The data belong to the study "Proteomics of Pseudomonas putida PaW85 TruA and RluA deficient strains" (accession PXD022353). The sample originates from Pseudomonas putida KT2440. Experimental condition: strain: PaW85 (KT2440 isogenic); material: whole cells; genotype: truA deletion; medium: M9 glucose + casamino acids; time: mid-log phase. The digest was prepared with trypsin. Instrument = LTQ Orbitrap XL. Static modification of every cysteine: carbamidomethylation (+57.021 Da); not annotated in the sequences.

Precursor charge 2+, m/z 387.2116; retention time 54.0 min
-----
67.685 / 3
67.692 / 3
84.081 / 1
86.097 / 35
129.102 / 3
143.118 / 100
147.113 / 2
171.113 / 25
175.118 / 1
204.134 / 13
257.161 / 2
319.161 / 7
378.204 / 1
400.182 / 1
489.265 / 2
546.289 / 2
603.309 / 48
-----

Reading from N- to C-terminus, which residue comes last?
K, that is, lysine.

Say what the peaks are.
147.113: y1, 204.134: y2, 319.161: y3, 489.265: y5, 546.289: y6, 603.309: y7, 171.113: b2, 129.102: y1-H2O, 143.118: a2, 378.204: parent-H2O²⁺, 84.081: immonium K-NH3, 86.097: immonium L/I

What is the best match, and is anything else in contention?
{"GLGGGLDGK": "confident, 99%"}

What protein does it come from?
Outer membrane protein OprG (oprG, Q88QI8), residues 96 to 104.

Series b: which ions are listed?
b2.

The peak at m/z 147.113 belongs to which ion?
It is y1 at m/z 147.113: the last residue (K), charge 1+.